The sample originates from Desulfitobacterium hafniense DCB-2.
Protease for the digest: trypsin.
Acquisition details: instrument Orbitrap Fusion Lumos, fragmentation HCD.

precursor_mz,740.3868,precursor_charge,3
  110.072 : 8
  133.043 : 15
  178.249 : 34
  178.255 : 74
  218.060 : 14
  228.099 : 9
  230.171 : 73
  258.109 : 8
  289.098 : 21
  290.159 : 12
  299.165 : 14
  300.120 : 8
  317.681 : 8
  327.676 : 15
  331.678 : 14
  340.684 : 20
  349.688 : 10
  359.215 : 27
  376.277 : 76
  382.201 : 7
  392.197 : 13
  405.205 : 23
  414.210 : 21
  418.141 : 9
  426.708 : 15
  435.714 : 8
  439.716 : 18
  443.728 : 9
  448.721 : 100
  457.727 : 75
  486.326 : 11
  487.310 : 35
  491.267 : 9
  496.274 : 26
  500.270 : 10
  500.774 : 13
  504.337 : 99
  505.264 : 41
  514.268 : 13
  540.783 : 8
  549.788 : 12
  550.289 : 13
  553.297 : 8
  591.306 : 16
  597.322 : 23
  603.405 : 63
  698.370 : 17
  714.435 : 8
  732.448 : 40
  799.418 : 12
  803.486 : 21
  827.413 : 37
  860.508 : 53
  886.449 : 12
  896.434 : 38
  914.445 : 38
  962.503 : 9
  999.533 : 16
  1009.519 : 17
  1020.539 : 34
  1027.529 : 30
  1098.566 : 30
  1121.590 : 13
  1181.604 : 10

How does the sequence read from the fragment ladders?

Precursor m/z = 740.3868, charge = 3+, neutral mass = 2218.139 Da.

y series from the C-terminal end, starting value H2O + H+ (19.018):
y1 376.277: +357.259 = K(+229.16)
y2 504.337: +128.060 = Q
y3 603.405: +99.068 = V
y4 732.448: +129.043 = E
y5 803.486: +71.038 = A
y6 860.508: +57.022 = G
y7 1020.539: +160.031 = C(+57.02)
y8 1121.590: +101.051 = T
Step from the final y ion to the whole peptide (MH+): 1097.56 = an open gap

b series, N-terminal residue first, counted from a proton (1.007):
b1 359.215: +358.208 = E with the terminal +229.16
b2 496.274: +137.059 = H
b3 597.322: +101.048 = T
b4 698.370: +101.048 = T
b5 827.413: +129.043 = E
b6 914.445: +87.032 = S
b7 1027.529: +113.084 = L/I
b8 1098.566: +71.037 = A

[TMT6plex]-EHTTESLATC[Carbamidomethyl]GAEVQK[TMT6plex] matches; calculated mass 2218.131 Da. The masses do not tell L from I, so that choice is not read from the ladders.

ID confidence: 99%
Peak labels:
448.721 b6-H2O++
504.337 y2
376.277 y1
457.727 b6++
230.171 tag ion
603.405 y3
860.508 y6
505.264 b7-H2O++
732.448 y4
914.445 b6
896.434 b6-H2O
827.413 b5
487.310 y2-NH3
1020.539 y7
1027.529 b7
1098.566 b8
359.215 b1
496.274 b2
597.322 b3
405.205 b5-H2O++
414.210 b5++
289.098 int. C[Carbamidomethyl]GA
803.486 y5
340.684 b4-H2O++
698.370 b4
1009.519 b7-H2O
999.533 a7
591.306 b9-H2O++
133.043 imm C(cam)
218.060 int. C[Carbamidomethyl]G
299.165 b3++
1121.590 y8
514.268 b7++
550.289 b8++ iso1
290.159 b3-H2O++
549.788 b8++
886.449 a6
799.418 a5
486.326 y2-H2O
1181.604 b9-H2O
349.688 b4++
418.141 int. C[Carbamidomethyl]GAE
258.109 int. GAE
110.072 imm H
714.435 y4-H2O
540.783 b8-H2O++